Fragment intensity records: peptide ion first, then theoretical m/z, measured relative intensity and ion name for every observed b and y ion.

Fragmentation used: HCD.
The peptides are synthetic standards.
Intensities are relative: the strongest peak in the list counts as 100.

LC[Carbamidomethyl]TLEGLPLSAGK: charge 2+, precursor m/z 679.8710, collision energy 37
147.113=4 [y1]
204.134=12 [y2]
274.122=26 [b2]
275.171=14 [y3]
362.203=35 [y4]
375.170=12 [b3]
475.287=4 [y5]
572.340=100 [y6]
685.424=5 [y7]
742.446=26 [y8]
871.488=21 [y9]
984.572=10 [y10]
1085.620=12 [y11]

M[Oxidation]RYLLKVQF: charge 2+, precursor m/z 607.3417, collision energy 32
166.086=16 [y1]
294.145=39 [y2]
304.144=5 [b2]
393.213=7 [y3]
411.239=4 [b6(2+)]
460.773=33 [b7(2+)]
521.308=12 [y4]
524.802=26 [b8(2+)]
580.291=21 [b4]
634.392=3 [y5]
693.375=100 [b5]
821.470=56 [b6]
910.540=3 [y7]
920.539=59 [b7]

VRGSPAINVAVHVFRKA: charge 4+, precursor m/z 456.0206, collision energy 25
249.145=16 [b5(2+)]
284.664=7 [b6(2+)]
341.206=4 [b7(2+)]
379.227=9 [y6(2+)]
380.893=1 [y10(3+)]
398.227=4 [b8(2+)]
400.230=12 [b4]
401.232=2 [b12(3+)]
418.587=5 [y11(3+)]
428.761=6 [y7(2+)]
447.761=2 [b9(2+)]
464.280=31 [y8(2+)]
474.617=2 [y13(3+)]
513.814=25 [y9(2+)]
521.319=4 [y4]
568.320=95 [b6]
570.835=100 [y10(2+)]
620.388=5 [y5]
627.378=25 [y11(2+)]
662.896=3 [y12(2+)]
681.404=9 [b7]
757.447=8 [y6]
795.447=5 [b8]
856.515=3 [y7]
927.552=3 [y8]

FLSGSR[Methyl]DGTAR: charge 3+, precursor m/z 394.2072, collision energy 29
175.119=5 [y1]
261.160=2 [b2]
404.225=6 [y4]
417.215=6 [y8(2+)]
460.731=100 [y9(2+)]
517.273=27 [y10(2+)]
519.252=3 [y5]